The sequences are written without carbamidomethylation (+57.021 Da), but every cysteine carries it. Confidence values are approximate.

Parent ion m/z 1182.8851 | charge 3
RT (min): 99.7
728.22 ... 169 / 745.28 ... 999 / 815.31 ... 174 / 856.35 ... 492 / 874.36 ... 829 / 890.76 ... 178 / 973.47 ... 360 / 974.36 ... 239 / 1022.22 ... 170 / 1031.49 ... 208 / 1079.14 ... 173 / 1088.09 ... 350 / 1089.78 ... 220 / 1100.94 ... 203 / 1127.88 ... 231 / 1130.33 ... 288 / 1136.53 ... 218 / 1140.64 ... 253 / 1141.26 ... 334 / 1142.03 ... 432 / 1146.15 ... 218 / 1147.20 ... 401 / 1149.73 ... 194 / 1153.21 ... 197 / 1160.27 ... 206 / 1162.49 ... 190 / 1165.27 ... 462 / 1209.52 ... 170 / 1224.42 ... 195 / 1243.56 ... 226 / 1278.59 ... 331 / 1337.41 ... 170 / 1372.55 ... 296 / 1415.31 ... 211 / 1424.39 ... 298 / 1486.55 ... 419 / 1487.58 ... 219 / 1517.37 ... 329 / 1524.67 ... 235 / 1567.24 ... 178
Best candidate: DLDAVGEN[+0.9840]GEEIENPLTLLNDASYVEPLGNCGK (0.80)
Fragment matches: 728.22 -> y7-NH3, 745.28 -> y7, 815.31 -> b8, 856.35 -> y8-H2O, 874.36 -> y8, 973.47 -> y9, 974.36 -> y9 13C, 1022.22 -> y19-H2O++, 1031.49 -> y19++, 1079.14 -> y20-H2O++, 1088.09 -> y20++, 1130.33 -> b11, 1136.53 -> y10, 1162.49 -> b22++, 1209.52 -> y22++, 1243.56 -> b12, 1278.59 -> b24-H2O++, 1337.41 -> b25++, 1372.55 -> b13, 1415.31 -> y26-H2O++, 1424.39 -> y26++, 1486.55 -> b14, 1487.58 -> b14 13C, 1517.37 -> y28++

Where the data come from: The digestion used trypsin. Dissociation method: CID. MS2 resolution: low (0.5 m/z tolerance).